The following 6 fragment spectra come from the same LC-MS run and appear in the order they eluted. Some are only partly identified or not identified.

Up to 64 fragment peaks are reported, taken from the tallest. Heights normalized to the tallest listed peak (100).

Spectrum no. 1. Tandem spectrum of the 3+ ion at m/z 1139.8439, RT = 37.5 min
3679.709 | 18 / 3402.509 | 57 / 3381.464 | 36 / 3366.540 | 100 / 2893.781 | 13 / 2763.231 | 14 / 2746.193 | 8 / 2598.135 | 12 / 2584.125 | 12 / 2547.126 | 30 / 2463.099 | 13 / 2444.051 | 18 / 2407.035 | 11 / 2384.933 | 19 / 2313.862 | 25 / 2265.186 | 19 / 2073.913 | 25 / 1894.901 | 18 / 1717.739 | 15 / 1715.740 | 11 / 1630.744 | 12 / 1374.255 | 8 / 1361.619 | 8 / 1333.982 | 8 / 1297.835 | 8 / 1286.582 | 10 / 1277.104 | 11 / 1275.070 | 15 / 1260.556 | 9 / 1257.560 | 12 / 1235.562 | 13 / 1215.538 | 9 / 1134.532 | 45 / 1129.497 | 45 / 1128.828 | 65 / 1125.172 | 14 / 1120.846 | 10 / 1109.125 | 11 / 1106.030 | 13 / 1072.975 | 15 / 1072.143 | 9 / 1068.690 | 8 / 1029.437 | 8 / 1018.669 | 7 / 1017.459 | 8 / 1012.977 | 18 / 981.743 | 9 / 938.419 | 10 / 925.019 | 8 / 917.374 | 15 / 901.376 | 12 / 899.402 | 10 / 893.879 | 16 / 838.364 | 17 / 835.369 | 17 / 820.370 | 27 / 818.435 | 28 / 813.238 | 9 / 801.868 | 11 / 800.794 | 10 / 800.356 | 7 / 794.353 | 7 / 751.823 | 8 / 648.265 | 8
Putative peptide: no reliable match

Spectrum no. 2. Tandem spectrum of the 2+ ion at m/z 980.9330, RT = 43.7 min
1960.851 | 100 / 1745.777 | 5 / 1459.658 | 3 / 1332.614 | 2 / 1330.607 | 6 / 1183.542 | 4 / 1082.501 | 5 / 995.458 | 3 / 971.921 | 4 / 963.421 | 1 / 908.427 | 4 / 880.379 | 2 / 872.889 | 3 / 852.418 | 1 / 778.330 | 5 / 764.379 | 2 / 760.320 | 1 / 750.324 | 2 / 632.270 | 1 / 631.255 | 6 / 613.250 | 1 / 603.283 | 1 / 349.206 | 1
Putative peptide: not identified

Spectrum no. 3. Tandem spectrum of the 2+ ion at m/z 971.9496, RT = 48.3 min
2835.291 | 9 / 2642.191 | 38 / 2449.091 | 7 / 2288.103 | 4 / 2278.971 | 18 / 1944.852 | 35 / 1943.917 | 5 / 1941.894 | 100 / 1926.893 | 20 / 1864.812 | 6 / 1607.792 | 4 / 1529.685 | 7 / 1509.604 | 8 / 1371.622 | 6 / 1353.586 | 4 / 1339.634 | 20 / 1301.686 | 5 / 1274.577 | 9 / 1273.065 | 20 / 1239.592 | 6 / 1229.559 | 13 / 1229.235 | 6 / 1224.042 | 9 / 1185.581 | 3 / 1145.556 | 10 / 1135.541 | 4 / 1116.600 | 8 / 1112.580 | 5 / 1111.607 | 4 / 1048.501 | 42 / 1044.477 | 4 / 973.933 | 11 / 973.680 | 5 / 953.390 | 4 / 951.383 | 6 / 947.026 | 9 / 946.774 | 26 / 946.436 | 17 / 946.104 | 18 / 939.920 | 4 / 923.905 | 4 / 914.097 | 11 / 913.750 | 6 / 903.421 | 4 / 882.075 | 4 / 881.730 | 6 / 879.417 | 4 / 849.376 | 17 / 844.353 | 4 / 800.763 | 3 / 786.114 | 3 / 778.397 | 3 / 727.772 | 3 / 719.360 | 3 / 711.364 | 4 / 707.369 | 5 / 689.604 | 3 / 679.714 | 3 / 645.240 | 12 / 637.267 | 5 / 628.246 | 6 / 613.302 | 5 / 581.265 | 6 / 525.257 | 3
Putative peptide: unidentified

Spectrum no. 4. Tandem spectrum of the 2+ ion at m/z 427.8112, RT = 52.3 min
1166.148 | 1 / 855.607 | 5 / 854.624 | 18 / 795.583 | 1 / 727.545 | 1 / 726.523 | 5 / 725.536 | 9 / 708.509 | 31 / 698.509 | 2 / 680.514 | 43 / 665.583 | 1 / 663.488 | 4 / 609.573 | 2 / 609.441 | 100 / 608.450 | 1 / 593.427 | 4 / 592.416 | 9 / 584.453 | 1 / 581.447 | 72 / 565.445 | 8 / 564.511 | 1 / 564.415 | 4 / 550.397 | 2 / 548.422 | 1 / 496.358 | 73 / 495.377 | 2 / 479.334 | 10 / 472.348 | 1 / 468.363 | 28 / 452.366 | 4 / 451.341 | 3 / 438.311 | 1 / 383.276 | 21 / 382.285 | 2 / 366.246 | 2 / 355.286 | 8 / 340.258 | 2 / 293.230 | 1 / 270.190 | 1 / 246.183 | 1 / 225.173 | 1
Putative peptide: RIILLVK (85%) / something else (15%)
Precursor mass error: -4.0 ppm
Cleavages seen: 6 of 6
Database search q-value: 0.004
Protein's organism: Homo sapiens
Order not shown by the fragments: none
Ions assigned: 609.44 [b5] | 496.36 [b4] | 581.45 [a5] | 680.51 [a6] | 708.51 [b6] | 468.36 [a4] | 383.28 [b3] | 479.33 [b4-NH3] | 592.42 [b5-NH3] | 355.29 [a3] | 366.25 [b3-NH3] | 340.26 [int IIL] | 698.51 [y6] | 246.18 [y2] | 472.35 [y4] | 270.19 [b2]

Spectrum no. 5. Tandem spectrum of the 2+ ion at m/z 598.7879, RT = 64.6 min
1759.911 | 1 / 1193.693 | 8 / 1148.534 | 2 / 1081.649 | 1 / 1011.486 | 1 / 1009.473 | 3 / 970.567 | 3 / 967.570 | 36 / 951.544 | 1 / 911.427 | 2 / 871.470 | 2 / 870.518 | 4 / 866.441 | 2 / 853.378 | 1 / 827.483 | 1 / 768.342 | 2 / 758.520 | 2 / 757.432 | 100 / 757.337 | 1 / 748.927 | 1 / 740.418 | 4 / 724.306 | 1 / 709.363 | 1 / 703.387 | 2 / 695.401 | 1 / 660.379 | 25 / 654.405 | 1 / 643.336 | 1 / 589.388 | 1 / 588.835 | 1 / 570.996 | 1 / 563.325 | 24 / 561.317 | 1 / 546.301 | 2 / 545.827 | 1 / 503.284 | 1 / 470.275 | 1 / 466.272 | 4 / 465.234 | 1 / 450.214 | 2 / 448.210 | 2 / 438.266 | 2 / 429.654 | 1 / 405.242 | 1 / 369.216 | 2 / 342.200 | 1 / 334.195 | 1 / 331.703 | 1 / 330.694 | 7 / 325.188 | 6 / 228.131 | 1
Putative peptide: ADGSYAAWLSR (60%) / something else (40%)
Ions assigned: 703.39 [y6] | 866.44 [y7] | 561.32 [y4]
Further peaks fit a co-eluting peptide: NLPLPPPPPPR [z=2] - 325.19 [b3] | 660.38 [y6] | 757.43 [y7] | 870.52 [y8] | 967.57 [y9]

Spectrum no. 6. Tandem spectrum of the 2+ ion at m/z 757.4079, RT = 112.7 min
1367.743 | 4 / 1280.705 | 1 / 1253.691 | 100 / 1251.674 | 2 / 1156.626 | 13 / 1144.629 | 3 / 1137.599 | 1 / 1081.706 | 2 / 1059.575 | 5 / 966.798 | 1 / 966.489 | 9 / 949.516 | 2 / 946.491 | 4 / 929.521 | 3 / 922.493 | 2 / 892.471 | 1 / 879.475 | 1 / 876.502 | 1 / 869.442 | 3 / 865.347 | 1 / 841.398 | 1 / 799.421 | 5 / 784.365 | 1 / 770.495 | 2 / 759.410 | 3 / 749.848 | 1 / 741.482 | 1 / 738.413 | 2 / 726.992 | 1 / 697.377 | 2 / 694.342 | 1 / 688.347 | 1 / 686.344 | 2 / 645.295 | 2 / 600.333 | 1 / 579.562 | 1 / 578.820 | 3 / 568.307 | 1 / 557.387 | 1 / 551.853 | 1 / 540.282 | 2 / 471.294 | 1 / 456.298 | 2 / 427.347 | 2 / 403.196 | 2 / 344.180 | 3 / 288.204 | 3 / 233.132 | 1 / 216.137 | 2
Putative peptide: SGYLLKPEFM[+15.9949]RR with an M+1 precursor (30%) / something else (70%)
Ions assigned: 403.20 [b4-H2O]

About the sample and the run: The sample was taken from Homo sapiens. The sample: material: esophageal biopsy. Enzyme: trypsin. Measured on timsTOF Pro 2.